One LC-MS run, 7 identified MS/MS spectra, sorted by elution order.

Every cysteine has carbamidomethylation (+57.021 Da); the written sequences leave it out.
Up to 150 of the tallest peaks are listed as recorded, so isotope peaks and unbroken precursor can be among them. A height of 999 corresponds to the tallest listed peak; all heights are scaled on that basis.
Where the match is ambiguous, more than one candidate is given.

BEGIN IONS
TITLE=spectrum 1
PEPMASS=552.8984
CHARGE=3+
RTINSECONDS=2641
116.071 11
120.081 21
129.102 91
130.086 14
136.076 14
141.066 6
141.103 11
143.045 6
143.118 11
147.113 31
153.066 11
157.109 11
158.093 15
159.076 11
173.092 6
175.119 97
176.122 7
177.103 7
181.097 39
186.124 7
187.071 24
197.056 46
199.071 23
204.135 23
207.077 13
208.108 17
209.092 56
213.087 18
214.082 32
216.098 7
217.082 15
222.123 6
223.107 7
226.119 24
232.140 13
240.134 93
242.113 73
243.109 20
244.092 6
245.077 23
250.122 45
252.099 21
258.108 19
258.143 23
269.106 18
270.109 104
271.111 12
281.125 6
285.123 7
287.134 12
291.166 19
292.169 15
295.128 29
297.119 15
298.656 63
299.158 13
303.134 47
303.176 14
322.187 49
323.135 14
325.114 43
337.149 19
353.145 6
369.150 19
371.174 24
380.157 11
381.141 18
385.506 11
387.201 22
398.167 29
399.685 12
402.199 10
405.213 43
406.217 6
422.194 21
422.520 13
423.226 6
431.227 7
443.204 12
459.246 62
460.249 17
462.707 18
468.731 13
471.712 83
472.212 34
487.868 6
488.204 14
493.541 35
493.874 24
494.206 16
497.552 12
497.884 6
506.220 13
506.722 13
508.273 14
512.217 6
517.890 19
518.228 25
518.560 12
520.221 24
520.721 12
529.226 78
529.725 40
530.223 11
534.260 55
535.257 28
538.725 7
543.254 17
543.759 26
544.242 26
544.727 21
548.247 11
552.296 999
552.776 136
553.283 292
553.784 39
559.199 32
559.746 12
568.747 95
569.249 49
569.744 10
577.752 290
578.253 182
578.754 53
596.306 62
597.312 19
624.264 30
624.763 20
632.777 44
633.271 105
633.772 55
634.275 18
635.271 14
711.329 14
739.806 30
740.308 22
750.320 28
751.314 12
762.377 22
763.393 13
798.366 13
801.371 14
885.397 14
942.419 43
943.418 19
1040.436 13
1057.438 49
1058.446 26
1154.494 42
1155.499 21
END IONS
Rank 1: (+42.01)-M(+15.99)DAQPNGSSDHHFR
Posterior probability: 99%
PTMs: acetylation on the N-terminus and oxidation on M1
Molecular formula: C67H97N23O25S
Mass error: -0.8 ppm
Measured neutral mass: 1655.673 Da
Ions assigned:
y1	175.119
y2	322.187
y3	459.246
y4	596.306
y4^2	298.656
y5	711.329
y6	798.366
y6^2	399.685
y7	885.397
y7^2	443.204
y8	942.419
y8^2	471.712
y1-18	157.109
y1-17	158.093
y8-18^2	462.707
y9-17^2	520.221
y10-17^2	568.747
y11-17^2	632.777
int. HHF	422.194
imm F	120.081
y1 M+1	176.122
y4^2 M+1	299.158
y3 M+1	460.249
y8^2 M+1	472.212
y9-17^2 M+1	520.721
y10-17^2 M+1	569.249
y4 M+1	597.312
y8 M+1	943.418

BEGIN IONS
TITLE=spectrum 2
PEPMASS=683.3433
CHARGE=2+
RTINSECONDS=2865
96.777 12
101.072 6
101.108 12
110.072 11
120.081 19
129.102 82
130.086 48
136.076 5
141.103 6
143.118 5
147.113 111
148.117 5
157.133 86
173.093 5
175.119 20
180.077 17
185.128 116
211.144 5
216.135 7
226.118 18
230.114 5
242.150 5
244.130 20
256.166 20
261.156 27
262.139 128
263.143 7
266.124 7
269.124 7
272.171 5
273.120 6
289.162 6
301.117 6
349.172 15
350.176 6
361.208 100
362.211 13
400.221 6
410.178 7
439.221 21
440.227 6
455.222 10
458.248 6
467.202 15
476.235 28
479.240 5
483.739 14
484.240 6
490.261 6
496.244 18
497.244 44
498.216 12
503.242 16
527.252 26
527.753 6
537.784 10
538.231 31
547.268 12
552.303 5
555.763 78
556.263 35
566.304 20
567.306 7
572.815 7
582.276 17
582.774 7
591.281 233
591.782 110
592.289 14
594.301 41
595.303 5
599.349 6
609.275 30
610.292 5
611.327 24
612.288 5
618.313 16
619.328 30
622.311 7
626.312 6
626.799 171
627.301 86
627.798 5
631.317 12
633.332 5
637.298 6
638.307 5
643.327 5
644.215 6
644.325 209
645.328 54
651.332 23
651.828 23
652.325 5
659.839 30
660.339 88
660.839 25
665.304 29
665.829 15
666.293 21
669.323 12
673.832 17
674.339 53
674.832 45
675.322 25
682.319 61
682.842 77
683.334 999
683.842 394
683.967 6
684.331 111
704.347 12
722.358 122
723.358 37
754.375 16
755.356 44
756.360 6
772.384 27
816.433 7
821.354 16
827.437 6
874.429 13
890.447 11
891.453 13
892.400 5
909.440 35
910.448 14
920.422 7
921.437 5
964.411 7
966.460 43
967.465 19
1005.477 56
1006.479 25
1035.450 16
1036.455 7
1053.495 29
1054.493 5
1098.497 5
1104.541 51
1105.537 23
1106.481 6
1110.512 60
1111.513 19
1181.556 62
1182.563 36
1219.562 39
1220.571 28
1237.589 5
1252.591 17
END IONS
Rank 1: IAAGSGHQPADVDK
Posterior probability: 99%
PTMs: none
Molecular formula: C57H92N18O21
Mass error: +2.6 ppm
Measured neutral mass: 1364.672 Da
Ions assigned:
y1	147.113
y2	262.139
y3	361.208
y4	476.235
y5	547.268
y6	644.325
y7	772.384
y8	909.440
y8^2	455.222
y9	966.460
y9^2	483.739
y10	1053.495
y10^2	527.252
y11	1110.512
y11^2	555.763
y12	1181.556
y12^2	591.281
y13	1252.591
y13^2	626.799
b2	185.128
b3	256.166
b5	400.221
b7	594.301
b8	722.358
b10	890.447
b11	1005.477
b11^2	503.242
b12	1104.541
b13	1219.562
b13^2	610.292
y1-18	129.102
y1-17	130.086
y2-18	244.130
y6-18	626.312
y7-18	754.375
y7-17	755.356
y12-18^2	582.276
b8-18	704.347
a2	157.133
a7	566.304
parent-18^2	674.339
parent-17^2	674.832
int. QP	226.118
int. HQ	266.124
int. AGSG	273.120
int. SGHQ	410.178
int. PADVD	498.216
imm Q	101.072
imm K	101.108
imm H	110.072
y1 M+1	148.117
y2 M+1	263.143
y3 M+1	362.211
y9^2 M+1	484.240
y10^2 M+1	527.753
y11^2 M+1	556.263
a7 M+1	567.306
y12-18^2 M+1	582.774
y12^2 M+1	591.782
y12^2 M+2	592.289
b7 M+1	595.303
y13^2 M+1	627.301
y13^2 M+2	627.798
y6 M+1	645.328
b8 M+1	723.358
y7-17 M+1	756.360
b10 M+1	891.453
y8 M+1	910.448
y9 M+1	967.465
b11 M+1	1006.479
y10 M+1	1054.493
b12 M+1	1105.537
y11 M+1	1111.513
y12 M+1	1182.563
b13 M+1	1220.571

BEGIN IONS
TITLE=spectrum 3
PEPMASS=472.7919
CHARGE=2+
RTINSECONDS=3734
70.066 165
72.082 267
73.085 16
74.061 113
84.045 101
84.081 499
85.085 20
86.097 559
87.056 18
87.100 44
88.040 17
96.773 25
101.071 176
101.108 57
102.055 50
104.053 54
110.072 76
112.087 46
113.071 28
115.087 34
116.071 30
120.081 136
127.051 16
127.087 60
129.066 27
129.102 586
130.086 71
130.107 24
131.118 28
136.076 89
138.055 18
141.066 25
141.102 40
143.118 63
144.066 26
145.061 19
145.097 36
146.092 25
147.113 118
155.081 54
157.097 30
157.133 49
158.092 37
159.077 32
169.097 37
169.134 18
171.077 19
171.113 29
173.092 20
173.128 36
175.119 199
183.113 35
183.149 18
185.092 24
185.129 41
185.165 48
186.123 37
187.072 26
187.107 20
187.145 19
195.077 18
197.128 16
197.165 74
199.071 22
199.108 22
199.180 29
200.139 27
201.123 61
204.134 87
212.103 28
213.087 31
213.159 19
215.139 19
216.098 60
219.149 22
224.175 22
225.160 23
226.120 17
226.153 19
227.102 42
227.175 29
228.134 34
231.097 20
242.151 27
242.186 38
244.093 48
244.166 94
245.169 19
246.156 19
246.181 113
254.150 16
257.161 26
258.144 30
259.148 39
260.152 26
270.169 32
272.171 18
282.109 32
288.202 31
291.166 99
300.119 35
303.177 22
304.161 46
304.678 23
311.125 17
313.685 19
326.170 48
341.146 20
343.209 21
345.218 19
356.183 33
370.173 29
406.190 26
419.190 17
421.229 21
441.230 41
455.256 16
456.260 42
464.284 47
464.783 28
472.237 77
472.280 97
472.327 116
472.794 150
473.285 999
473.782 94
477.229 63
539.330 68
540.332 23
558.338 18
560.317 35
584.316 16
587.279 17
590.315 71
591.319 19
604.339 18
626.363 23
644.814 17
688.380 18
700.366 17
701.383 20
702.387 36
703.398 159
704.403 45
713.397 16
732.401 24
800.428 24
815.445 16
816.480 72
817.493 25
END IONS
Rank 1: KLLIADSGK
Posterior probability: 99%
PTMs: none
Molecular formula: C42H77N11O13
Mass error: -1.0 ppm
Measured neutral mass: 943.569 Da
Ions assigned:
y1	147.113
y2	204.134
y3	291.166
y4	406.190
y5	477.229
y6	590.315
y7	703.398
y8	816.480
b2	242.186
y1-18	129.102
y1-17	130.086
y2-18	186.123
y2-17	187.107
b2-18	224.175
b2-17	225.160
a1	101.108
parent^2	472.794
imm K-17	84.081
imm L/I	86.097
imm D	88.040
imm K-17 M+1	85.085
imm L/I M+1	87.100
y1-18 M+1	130.107
y6 M+1	591.319
y7 M+1	704.403

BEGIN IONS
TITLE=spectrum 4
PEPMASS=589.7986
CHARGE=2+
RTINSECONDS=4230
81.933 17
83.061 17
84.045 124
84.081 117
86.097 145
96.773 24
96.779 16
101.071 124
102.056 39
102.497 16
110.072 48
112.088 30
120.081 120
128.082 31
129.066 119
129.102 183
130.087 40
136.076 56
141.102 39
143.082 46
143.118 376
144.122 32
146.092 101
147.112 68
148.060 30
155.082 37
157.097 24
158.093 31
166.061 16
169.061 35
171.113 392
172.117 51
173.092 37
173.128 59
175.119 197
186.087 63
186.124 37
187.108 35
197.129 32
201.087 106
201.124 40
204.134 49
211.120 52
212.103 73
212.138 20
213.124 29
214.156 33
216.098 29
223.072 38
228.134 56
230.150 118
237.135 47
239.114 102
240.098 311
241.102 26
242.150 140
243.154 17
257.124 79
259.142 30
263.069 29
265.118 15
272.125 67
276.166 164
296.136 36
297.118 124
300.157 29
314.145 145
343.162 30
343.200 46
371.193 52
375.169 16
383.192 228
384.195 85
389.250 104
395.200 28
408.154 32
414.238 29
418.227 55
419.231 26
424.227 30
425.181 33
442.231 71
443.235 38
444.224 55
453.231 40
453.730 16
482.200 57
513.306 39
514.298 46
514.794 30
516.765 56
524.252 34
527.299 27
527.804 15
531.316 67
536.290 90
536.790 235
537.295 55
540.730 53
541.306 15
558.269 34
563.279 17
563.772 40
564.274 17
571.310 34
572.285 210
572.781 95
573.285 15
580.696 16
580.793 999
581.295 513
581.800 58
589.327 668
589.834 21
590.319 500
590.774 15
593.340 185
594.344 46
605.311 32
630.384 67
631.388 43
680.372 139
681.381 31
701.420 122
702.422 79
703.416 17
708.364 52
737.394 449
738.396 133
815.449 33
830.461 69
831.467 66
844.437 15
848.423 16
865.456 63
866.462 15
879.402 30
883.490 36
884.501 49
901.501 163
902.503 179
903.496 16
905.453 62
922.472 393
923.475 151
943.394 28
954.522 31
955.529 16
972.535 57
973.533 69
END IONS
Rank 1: QQGQGSGFITR
Posterior probability: 99%
PTMs: none
Molecular formula: C49H79N17O17
Mass error: -1.1 ppm
Measured neutral mass: 1177.583 Da
Ions assigned:
y1	175.119
y2	276.166
y3	389.250
y5	593.340
y6	680.372
y7	737.394
y8	865.456
y9	922.472
b2	257.124
b3	314.145
y1-17	158.093
y2-17	259.142
y8-17	848.423
y8-18^2	424.227
y9-17	905.453
y9-17^2	453.231
y10-18^2	516.765
b2-18	239.114
b2-17	240.098
b3-18	296.136
b3-17	297.118
b4-17	425.181
b5-17	482.200
a1	101.071
parent-18^2	580.793
int. QG	186.087
int. GFIT	419.231
imm Q-17	84.045
imm L/I	86.097
imm R-17	112.088
imm F	120.081
b2-17 M+1	241.102
y9-17^2 M+1	453.730
parent-18^2 M+1	581.295
parent-18^2 M+2	581.800
y5 M+1	594.344
y6 M+1	681.381
y7 M+1	738.396
y8 M+1	866.462
y9 M+1	923.475

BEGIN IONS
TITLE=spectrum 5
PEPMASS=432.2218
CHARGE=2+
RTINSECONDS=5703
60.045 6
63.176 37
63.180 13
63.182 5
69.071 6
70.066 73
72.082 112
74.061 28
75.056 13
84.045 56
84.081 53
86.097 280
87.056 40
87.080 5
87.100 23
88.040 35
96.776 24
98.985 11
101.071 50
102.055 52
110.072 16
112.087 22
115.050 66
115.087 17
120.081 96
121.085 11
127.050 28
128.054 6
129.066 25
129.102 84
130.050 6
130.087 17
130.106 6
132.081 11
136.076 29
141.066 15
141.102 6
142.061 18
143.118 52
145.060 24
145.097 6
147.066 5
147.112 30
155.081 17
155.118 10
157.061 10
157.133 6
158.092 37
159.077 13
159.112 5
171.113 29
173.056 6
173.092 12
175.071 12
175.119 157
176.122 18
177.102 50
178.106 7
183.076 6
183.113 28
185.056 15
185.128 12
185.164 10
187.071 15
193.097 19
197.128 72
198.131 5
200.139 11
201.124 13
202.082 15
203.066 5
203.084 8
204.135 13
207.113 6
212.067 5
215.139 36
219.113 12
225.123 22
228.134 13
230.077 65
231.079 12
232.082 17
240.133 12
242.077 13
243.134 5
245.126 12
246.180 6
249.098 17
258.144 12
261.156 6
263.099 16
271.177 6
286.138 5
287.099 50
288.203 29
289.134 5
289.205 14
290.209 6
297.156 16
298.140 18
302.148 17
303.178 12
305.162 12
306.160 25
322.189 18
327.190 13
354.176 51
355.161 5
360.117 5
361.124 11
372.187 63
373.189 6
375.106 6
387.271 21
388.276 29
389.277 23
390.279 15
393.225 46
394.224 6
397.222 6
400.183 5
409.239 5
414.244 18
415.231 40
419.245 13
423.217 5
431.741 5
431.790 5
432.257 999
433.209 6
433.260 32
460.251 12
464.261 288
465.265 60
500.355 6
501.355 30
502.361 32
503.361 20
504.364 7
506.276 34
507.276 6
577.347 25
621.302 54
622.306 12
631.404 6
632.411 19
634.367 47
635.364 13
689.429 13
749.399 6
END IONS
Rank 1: GGDGIAAFR
Posterior probability: 99%
PTMs: none
Molecular formula: C37H58N12O12
Mass error: -0.8 ppm
Measured neutral mass: 862.429 Da
Ions assigned:
y1	175.119
y2	322.189
y3	393.225
y4	464.261
y5	577.347
y6	634.367
y7	749.399
b2	115.050
b3	230.077
b4	287.099
b5	400.183
y1-17	158.092
y2-17	305.162
b3-18	212.067
a2	87.056
a3	202.082
a5	372.187
parent-18^2	423.217
int. DGI	286.138
imm L/I	86.097
imm D	88.040
imm R-17	112.087
imm F	120.081
imm L/I M+1	87.100
imm F M+1	121.085
y1 M+1	176.122
b3 M+1	231.079
a5 M+1	373.189
y3 M+1	394.224
y4 M+1	465.265

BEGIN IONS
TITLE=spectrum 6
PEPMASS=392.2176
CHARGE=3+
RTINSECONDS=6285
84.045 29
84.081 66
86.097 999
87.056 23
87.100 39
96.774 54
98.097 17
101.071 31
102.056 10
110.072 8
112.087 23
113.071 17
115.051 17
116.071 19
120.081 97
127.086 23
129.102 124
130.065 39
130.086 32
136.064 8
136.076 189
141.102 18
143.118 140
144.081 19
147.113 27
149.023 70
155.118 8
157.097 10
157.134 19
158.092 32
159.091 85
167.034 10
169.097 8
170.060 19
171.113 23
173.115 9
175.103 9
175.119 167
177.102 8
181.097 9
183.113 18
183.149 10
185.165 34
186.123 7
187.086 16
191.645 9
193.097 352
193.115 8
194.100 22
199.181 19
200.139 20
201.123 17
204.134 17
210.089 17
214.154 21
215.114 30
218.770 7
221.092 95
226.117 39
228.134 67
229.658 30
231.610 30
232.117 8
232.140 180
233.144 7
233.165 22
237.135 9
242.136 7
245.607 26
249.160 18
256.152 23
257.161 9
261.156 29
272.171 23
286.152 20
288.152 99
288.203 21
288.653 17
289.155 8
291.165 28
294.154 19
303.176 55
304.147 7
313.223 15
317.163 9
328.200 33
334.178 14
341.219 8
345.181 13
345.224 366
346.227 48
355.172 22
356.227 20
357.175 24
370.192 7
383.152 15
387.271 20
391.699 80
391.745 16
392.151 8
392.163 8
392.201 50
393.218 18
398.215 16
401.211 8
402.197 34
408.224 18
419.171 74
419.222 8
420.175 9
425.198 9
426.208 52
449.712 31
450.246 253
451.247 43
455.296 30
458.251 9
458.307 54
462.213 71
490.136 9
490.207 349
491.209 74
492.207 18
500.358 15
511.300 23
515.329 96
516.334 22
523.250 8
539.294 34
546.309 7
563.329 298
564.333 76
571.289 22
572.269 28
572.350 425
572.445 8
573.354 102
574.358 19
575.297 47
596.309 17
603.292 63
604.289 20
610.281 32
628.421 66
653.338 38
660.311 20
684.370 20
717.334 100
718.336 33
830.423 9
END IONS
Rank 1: M(+15.99)RDAIGGLIGR
Posterior probability: 99%
PTMs: oxidation on M1
Molecular formula: C48H87N17O15S
Mass error: +1.8 ppm
Measured neutral mass: 1173.631 Da
Ions assigned:
y1	175.119
y2	232.140
y3	345.224
y3^2	173.115
y4	458.307
y4^2	229.658
y5	515.329
y6	572.350
b2	304.147
b3	419.171
b3^2	210.089
b4	490.207
b4^2	245.607
b5	603.292
b6	660.311
b7	717.334
b8	830.423
y1-17	158.092
y2-17	215.114
y3-17	328.200
b3-64	355.172
b4-64	426.208
b5-64	539.294
b7-64	653.338
a4	462.213
a5	575.297
int. GG-28	87.056
int. GG	115.051
int. IG-28	143.118
int. IG	171.113
int. IGG	228.134
int. IGGL	341.219
int. DAIG	357.175
imm L/I	86.097
imm R-17	112.087
imm L/I M+1	87.100
y2 M+1	233.144
y3 M+1	346.227
b3 M+1	420.175
b4 M+1	491.209
y5 M+1	516.334
y6 M+1	573.354
y6 M+2	574.358
b7 M+1	718.336

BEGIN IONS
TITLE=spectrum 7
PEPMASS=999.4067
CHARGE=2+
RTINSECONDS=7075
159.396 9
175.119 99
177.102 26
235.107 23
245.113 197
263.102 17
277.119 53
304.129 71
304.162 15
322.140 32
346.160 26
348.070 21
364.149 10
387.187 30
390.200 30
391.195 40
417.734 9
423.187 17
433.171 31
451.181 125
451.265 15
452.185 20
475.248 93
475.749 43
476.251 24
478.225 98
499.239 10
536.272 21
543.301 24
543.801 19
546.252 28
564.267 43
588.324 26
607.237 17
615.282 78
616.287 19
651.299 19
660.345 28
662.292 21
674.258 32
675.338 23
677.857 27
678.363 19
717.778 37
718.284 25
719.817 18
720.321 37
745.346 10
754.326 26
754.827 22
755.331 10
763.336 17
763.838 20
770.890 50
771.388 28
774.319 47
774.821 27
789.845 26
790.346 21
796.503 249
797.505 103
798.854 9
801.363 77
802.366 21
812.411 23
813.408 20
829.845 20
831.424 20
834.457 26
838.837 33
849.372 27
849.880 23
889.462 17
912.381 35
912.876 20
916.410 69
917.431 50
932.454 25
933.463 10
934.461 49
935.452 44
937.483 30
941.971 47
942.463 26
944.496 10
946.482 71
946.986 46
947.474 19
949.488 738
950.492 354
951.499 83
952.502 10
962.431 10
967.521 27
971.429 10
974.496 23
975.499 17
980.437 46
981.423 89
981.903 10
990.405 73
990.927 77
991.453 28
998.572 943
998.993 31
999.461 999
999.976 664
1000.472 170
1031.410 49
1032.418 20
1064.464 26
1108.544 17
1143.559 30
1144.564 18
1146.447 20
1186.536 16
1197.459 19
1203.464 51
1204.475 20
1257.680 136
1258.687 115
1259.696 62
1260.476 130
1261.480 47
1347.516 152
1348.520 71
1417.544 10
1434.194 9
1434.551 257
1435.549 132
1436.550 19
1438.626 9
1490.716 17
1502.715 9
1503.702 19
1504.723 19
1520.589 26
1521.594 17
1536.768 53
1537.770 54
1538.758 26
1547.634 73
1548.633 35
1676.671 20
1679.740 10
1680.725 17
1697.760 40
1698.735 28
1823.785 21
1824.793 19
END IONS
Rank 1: SSFELSSGGDDDWHSSER
Posterior probability: 99%
PTMs: none
Molecular formula: C82H116N24O35
Mass error: -2.3 ppm
Measured neutral mass: 1996.799 Da
Ions assigned:
y1	175.119
y2	304.162
y3	391.195
y4	478.225
y5	615.282
y6	801.363
y8	1031.410
y9	1146.447
y10	1203.464
y11	1260.476
y12	1347.516
y12^2	674.258
y13	1434.551
y13^2	717.778
y14	1547.634
y14^2	774.319
y15	1676.671
y15^2	838.837
y16^2	912.381
b3	322.140
b4	451.181
b5	564.267
b6	651.299
b12	1197.459
b14	1520.589
y15-18^2	829.845
b3-18	304.129
b4-18	433.171
b5-18	546.252
b7-18	720.321
a4	423.187
a5	536.272
parent-18^2	990.405
int. SFE	364.149
int. FEL	390.200
b4 M+1	452.185
y5 M+1	616.287
y13^2 M+1	718.284
y14^2 M+1	774.821
y6 M+1	802.366
y16^2 M+1	912.876
y8 M+1	1032.418
y10 M+1	1204.475
y11 M+1	1261.480
y12 M+1	1348.520
y13 M+1	1435.549
y13 M+2	1436.550
b14 M+1	1521.594
y14 M+1	1548.633

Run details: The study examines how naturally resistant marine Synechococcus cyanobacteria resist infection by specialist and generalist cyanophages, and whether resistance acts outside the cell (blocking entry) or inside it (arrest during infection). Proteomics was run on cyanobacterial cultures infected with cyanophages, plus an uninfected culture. Recorded for this sample: organism: Synechococcus; treatment: cyanophage infection. enzyme=trypsin. Setup: Q Exactive, HCD.